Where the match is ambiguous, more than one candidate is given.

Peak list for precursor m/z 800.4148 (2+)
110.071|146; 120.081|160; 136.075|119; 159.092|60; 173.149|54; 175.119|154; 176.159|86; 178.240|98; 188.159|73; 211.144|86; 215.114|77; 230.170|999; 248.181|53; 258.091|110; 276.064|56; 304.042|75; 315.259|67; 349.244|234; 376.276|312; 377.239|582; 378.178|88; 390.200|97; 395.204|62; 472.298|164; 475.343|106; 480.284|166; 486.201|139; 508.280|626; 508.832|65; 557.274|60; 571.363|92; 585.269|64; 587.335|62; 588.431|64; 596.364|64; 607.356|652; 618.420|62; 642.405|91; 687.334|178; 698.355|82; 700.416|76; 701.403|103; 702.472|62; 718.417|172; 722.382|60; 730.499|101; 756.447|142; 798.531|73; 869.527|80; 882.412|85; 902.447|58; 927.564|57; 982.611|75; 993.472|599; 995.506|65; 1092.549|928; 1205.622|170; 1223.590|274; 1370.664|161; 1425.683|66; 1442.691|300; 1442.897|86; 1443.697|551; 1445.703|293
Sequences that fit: {"[TMT6plex]-FMPLC[Carbamidomethyl]DVLYGR": 0.99}
Molecular formula: C70[13C]4H115N16[15N]O18S2; Matched intensity: 60%; Backbone bonds with an ion: 9 of 10; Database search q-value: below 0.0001; Source protein: ADP-ribosyl cyclase/cyclic ADP-ribose hydrolase (BST1, A0ABI7YJ19); Position in protein: 121-131; Taxon: Felis catus; Stretches of unproven order: Y9-G10
Ions assigned: 230.170 (cleaved tag) | 1092.549 (b7) | 607.356 (y5) | 508.280 (b2) | 993.472 (b6) | 377.239 (b1) | 1223.590 (y10) | 349.244 (a1) | 718.417 (b4) | 1205.622 (b8) | 480.284 (a2) | 120.081 (imm(F)) | 175.119 (y1) | 486.201 (int PLC[Carbamidomethyl]D) | 136.075 (imm(Y)) | 378.178 (y3-NH3) | 211.144 (int PL) | 882.412 (y7) | 698.355 (int PLC[Carbamidomethyl]DVL) | 215.114 (y2-NH3) | 995.506 (y8) | 585.269 (int PLC[Carbamidomethyl]DV) | 395.204 (y3) | 722.382 (y6) | 276.064 (int C[Carbamidomethyl]D)

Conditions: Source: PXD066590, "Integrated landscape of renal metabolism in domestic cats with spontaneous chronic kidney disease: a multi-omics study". Source species: Felis catus. Conditions of this sample: material: kidney medulla. Proteins were cut into peptides with trypsin. Note that the instrument was Orbitrap Fusion Lumos.